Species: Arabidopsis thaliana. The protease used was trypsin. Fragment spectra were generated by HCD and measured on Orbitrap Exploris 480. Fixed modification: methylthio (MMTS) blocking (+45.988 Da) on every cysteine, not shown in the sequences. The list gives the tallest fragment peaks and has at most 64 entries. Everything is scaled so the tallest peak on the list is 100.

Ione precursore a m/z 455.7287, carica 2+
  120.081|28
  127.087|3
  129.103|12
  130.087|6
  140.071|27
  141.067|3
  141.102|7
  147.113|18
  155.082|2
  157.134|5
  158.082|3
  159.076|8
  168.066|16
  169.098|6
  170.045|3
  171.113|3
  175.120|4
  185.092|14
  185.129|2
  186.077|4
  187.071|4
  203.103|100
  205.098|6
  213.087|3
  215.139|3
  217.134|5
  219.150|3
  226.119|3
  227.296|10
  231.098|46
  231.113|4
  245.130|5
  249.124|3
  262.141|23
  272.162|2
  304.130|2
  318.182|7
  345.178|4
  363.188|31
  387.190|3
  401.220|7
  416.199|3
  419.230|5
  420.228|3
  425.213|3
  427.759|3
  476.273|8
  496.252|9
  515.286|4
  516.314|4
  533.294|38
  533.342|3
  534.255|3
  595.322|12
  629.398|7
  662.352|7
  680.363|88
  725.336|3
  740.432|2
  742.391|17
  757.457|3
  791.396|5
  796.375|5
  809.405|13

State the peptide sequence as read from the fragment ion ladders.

With m/z 455.7287 and charge 2+, the precursor has a neutral mass of 909.443 Da.

We read the y series from the C-terminus, starting from water plus a proton (19.018):
y1 147.113: +128.095 = K
y2 262.141: +115.028 = D
y3 363.188: +101.047 = T
y4 476.273: +113.085 = L/I
y5 533.294: +57.021 = G
y6 680.363: +147.069 = F
y7 809.405: +129.042 = E
Step from the final y ion to the whole peptide (MH+): 101.05 = T

The spectrum matches TEFGLTDK, whose calculated mass is 909.444 Da. The masses do not tell L from I, so that choice is not read from the ladders.

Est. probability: 99%
Annotated peaks: y1 = 147.113 | y2 = 262.141 | y3 = 363.188 | y4 = 476.273 | y5 = 533.294 | y6 = 680.363 | y7 = 809.405 | b2 = 231.098 | y1-H2O = 129.103 | y1-NH3 = 130.087 | y3-H2O = 345.178 | y5-H2O = 515.286 | y6-H2O = 662.352 | y7-H2O = 791.396 | b2-H2O = 213.087 | a2 = 203.103 | int. GL = 171.113 | int. FG = 205.098 | int. LT = 215.139 | int. GLT = 272.162 | int. FGL = 318.182 | int. GLTD = 387.190 | int. FGLT = 419.230 | immonium F = 120.081